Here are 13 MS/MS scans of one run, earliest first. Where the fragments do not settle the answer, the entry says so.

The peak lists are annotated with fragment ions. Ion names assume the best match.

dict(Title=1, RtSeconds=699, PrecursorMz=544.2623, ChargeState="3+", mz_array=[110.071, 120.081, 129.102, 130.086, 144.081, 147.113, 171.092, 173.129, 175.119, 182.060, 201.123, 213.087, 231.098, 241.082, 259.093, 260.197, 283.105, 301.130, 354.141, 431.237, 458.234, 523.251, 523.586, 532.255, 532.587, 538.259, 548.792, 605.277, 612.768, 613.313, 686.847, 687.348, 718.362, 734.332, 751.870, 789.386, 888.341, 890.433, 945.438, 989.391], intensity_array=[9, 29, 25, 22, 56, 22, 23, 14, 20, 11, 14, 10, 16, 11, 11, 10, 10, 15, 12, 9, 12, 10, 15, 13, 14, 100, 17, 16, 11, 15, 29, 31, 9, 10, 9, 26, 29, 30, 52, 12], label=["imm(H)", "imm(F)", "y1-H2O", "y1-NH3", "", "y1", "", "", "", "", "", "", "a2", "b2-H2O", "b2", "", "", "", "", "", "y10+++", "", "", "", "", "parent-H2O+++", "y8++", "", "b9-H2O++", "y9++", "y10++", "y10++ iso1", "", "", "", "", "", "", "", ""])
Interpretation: EEFEHQQK[+57.0215]ELEK (doubtful, 30%) or EEFEH[+57.0215]QQKELEK (doubtful, 5%) or anything else (leaning, 65%)

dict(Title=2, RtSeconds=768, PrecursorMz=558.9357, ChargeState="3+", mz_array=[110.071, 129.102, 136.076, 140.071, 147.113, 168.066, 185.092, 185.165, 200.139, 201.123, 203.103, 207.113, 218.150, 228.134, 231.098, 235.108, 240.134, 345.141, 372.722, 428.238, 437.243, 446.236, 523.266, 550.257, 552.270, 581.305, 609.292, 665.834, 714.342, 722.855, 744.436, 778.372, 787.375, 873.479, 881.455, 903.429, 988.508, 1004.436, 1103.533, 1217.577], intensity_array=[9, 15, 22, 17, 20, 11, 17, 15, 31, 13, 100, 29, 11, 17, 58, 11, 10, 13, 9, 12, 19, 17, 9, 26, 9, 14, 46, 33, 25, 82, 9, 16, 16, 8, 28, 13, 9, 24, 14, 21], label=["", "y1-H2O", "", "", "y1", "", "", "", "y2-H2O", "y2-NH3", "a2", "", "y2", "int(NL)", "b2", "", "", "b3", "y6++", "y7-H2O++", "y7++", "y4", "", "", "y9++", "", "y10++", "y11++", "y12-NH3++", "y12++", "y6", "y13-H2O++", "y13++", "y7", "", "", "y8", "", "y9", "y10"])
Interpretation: TENLNDDEK[+57.0215]LNNAK (leaning, 75%) or anything else (doubtful, 25%)

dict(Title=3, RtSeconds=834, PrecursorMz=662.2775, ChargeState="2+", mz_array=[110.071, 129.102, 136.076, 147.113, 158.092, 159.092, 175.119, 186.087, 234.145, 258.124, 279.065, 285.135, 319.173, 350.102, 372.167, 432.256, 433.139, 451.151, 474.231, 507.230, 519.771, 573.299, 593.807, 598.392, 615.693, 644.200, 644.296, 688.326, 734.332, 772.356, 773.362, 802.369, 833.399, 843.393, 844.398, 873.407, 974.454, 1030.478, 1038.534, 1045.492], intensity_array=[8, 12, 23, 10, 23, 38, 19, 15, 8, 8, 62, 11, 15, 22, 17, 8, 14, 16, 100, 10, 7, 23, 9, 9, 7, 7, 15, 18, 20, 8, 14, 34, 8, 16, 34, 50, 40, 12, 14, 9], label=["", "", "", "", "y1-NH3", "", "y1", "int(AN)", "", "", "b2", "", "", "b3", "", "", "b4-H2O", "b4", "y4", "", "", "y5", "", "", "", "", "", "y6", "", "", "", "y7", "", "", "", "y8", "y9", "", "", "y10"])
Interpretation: M[+31.9898]DATANDVPSDR (fairly confident, 85%) or anything else (doubtful, 15%)
PTMs: dioxidation on M1

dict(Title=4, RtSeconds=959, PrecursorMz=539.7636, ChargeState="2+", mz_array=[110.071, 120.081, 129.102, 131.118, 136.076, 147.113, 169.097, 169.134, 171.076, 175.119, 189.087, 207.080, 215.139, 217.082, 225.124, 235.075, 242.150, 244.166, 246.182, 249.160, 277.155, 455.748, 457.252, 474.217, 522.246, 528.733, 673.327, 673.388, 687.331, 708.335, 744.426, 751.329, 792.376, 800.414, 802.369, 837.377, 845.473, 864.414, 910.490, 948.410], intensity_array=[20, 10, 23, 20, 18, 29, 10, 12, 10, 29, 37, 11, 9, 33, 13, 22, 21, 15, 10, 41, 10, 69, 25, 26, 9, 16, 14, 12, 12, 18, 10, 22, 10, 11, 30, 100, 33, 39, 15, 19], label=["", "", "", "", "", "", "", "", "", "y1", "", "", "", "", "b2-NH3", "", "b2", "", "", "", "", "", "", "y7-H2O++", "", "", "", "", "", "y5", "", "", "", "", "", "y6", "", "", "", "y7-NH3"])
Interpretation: LQEEM[+31.9898]LQR (tentative, 40%) or anything else (tentative, 60%)

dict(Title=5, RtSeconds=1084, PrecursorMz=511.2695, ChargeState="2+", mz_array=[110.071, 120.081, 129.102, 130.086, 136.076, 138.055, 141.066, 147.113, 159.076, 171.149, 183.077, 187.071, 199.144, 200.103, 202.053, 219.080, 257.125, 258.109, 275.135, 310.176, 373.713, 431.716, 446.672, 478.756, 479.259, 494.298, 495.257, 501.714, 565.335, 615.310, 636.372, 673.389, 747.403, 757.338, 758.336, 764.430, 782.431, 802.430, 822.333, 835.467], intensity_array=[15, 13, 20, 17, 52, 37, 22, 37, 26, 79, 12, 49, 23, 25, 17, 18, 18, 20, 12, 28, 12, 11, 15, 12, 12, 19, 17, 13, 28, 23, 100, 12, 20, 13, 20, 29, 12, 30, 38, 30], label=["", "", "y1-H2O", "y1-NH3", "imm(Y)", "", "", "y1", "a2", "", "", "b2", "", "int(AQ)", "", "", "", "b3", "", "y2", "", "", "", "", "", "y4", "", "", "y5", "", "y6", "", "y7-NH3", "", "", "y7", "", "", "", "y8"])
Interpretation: AN[+0.9840]AQAAALYK (confident, 98%)
PTMs: deamidation on N2

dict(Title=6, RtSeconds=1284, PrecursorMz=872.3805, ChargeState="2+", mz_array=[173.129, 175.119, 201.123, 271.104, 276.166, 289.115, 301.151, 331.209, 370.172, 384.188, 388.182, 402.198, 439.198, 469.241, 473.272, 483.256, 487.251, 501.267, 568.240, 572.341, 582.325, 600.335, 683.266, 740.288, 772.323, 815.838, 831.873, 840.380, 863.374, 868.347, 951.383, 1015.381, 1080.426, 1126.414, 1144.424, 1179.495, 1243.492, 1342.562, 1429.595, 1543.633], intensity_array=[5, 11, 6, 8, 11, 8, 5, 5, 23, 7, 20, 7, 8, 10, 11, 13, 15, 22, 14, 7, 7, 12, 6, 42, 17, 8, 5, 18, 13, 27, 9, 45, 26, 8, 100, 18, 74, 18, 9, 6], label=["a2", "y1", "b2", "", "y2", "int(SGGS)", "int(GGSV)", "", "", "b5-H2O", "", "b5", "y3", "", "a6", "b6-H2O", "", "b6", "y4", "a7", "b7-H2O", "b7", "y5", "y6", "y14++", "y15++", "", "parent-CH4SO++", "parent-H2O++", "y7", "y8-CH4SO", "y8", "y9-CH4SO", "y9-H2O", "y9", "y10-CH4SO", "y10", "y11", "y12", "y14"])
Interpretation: ISGGSVVEM[+15.9949]QGDEM[+31.9898]TR (fairly confident, 90%)
PTMs: oxidation on M9 and dioxidation on M14

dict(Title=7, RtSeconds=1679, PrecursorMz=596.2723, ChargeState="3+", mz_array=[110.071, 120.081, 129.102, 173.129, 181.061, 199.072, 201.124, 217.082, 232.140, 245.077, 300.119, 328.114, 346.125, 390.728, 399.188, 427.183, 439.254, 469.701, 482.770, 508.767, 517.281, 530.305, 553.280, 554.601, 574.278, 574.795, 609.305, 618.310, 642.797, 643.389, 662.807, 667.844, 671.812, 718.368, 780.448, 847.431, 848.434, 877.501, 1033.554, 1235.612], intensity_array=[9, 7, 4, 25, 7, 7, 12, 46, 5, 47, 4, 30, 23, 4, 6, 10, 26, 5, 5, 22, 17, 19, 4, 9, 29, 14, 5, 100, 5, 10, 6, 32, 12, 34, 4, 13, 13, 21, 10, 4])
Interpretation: unassigned

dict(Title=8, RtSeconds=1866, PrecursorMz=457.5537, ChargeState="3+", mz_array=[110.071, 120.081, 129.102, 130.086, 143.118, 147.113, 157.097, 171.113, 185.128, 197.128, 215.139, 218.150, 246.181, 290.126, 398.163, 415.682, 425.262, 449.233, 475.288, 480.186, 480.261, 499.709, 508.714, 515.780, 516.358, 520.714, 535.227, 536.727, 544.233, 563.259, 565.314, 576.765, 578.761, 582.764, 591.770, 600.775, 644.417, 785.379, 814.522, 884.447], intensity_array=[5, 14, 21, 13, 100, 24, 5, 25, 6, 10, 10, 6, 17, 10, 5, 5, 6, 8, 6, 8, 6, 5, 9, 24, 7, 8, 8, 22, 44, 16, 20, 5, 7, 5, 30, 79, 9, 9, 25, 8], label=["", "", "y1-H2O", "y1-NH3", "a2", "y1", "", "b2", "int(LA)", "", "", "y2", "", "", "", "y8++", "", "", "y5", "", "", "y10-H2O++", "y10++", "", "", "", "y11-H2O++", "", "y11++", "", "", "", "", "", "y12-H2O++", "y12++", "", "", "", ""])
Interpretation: GILAADESTGSIAK + a calcium ion in place of two protons (+37.947 Da) (site open) (fairly confident, 90%)

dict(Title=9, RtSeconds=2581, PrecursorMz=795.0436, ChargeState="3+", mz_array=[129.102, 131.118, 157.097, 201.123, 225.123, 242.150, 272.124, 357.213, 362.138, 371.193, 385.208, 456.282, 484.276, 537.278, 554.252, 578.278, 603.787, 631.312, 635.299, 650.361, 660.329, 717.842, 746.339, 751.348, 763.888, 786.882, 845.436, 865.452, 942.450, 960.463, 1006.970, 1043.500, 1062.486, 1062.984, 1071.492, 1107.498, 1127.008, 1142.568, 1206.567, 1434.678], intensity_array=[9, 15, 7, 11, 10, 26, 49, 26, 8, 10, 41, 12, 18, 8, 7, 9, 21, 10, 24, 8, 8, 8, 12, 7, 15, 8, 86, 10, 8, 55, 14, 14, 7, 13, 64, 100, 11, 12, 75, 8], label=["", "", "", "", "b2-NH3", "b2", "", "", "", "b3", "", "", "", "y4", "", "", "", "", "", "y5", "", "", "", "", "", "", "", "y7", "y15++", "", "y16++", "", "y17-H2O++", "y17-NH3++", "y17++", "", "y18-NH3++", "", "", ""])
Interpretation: LQEEM[+31.9898]LQREEAENTLQSFR (doubtful, 35%) or anything else (leaning, 65%)

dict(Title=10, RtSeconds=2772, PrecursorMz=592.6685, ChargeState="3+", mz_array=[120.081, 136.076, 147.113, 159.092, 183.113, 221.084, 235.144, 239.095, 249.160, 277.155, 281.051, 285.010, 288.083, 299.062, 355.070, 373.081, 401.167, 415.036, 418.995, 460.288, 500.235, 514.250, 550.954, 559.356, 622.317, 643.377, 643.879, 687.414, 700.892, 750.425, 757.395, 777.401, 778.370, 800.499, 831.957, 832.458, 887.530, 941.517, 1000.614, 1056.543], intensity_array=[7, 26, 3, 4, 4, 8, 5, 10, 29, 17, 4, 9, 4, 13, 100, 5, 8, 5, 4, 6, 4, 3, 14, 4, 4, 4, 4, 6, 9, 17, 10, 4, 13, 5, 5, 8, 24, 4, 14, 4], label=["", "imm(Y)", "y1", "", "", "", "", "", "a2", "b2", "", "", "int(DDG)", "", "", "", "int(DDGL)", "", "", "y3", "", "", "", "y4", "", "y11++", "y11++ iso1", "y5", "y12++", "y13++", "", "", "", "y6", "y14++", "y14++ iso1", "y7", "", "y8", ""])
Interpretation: IYVDDGLISLQVK[+57.0215]QK (leaning, 70%) or anything else (doubtful, 30%)

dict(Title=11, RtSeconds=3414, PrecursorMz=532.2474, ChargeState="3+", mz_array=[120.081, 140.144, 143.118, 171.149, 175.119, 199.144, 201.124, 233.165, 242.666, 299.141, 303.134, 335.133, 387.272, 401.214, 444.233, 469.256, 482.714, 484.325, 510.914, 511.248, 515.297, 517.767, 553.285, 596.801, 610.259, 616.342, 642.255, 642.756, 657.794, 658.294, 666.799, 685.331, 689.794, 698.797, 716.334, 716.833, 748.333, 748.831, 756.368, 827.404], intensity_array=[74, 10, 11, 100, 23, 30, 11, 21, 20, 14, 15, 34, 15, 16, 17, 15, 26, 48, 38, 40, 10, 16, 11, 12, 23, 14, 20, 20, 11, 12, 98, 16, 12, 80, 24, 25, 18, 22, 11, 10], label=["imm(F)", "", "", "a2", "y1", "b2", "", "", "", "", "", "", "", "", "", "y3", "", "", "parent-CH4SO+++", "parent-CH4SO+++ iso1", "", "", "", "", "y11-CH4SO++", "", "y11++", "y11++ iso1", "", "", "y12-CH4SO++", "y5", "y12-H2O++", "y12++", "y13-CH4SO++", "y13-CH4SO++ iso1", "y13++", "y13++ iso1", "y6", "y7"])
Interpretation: VVIGM[+15.9949]DVAASEFFR with a calcium ion in place of two protons (+37.947 Da) (unlocalised) (fairly confident, 90%)

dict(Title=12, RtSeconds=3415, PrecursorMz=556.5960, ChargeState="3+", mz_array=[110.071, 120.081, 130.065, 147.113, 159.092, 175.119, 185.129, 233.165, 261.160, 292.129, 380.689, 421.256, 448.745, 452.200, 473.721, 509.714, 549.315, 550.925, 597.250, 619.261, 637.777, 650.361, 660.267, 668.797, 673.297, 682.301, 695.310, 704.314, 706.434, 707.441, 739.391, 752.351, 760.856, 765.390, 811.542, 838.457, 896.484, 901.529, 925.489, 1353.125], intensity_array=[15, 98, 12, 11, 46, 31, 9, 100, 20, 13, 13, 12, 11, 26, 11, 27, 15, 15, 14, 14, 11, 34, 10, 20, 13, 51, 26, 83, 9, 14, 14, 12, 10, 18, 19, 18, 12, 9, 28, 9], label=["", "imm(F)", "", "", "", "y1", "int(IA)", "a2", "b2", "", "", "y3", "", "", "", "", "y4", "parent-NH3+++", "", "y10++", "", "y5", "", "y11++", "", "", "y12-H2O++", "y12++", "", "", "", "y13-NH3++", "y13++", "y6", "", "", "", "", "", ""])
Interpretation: FIAVGYVDDTQFVR, carrying a calcium ion in place of two protons (+37.947 Da) at an undetermined site (fairly confident, 90%)

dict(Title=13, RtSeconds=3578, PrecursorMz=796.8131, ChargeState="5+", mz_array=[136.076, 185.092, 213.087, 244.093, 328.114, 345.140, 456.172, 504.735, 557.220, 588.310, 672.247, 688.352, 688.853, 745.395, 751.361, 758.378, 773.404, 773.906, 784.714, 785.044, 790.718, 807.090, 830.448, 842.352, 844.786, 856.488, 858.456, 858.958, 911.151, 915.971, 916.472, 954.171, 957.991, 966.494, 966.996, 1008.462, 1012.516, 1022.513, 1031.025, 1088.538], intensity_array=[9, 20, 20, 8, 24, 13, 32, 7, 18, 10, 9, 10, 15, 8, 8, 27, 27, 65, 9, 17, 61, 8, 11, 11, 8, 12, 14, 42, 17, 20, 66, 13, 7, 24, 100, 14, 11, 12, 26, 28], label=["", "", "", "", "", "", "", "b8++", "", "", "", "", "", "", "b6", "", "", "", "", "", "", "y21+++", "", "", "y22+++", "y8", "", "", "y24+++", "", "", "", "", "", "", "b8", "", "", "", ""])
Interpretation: LHEEEIQELQAQIQEQHVQIDVDVSK[+57.0215]PDLTAALR (doubtful, 30%) or LHEEEIQELQAQIQEQH[+57.0215]VQIDVDVSKPDLTAALR (doubtful, 5%) or anything else (leaning, 65%)

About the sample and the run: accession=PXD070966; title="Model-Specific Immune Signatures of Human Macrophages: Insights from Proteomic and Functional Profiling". Derived from Homo sapiens. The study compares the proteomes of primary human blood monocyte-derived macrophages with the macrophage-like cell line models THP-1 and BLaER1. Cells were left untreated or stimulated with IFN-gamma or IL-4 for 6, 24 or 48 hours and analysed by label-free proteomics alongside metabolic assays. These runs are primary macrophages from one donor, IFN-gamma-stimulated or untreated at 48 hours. Conditions of this sample: material: PBMC-derived macrophages; treatment: untreated; time: 48 h; medium: RPMI-1640 with 5% human serum and M-CSF. The proteins had been digested by trypsin. The instrument was Orbitrap Exploris 480, and the fragmentation method was HCD.